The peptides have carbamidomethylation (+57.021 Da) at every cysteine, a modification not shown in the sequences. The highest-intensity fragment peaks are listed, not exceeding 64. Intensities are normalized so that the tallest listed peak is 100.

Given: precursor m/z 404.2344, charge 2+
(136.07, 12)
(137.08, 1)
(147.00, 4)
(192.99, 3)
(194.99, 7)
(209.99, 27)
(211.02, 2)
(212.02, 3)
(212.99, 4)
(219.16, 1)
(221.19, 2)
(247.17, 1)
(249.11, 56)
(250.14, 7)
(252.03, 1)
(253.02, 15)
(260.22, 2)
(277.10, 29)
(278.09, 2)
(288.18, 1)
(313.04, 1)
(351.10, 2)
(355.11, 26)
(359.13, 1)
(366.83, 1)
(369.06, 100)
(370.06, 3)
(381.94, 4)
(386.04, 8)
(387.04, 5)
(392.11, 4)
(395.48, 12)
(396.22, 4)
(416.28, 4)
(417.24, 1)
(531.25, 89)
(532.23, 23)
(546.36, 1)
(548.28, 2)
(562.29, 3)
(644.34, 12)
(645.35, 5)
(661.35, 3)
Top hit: YLDGVIK
Conf.: firm, 99%
PTMs: none; Formula: C38H62N8O11; Precursor mass error: +0.5 ppm; Intensity explained: 50%; Bond coverage: 5 of 6; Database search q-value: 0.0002; Species: Chlamydomonas reinhardtii; Precursor neutral mass: 806.454 Da
Assigned peaks: y1 +K at 147.00, y2 +I at 260.22, y4 +GV at 416.28, y5 +D at 531.25, y6 +L at 644.34, b2 +YL at 277.10, b3 +D at 392.11, b5 +GV at 548.28, b6 +I at 661.35, a2 at 249.11, p-H2O 2+ at 395.48, y4 isotope at 417.24, y5 isotope at 532.23, y6 isotope at 645.35

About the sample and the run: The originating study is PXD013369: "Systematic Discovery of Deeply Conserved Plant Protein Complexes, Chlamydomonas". This sample is of Chlamydomonas reinhardtii origin. The sample: run type: fraction series; strain: UTEX 2337 (cell wall-less); material: whole cells; extract: nuclear extract (CelLytic PN kit); method: size exclusion fractionation (BioSep-SEC-s4000), Orbitrap Fusion; fraction: 14. The proteins were cleaved with trypsin. Fragments were measured at unit resolution, so match them within 0.5 m/z.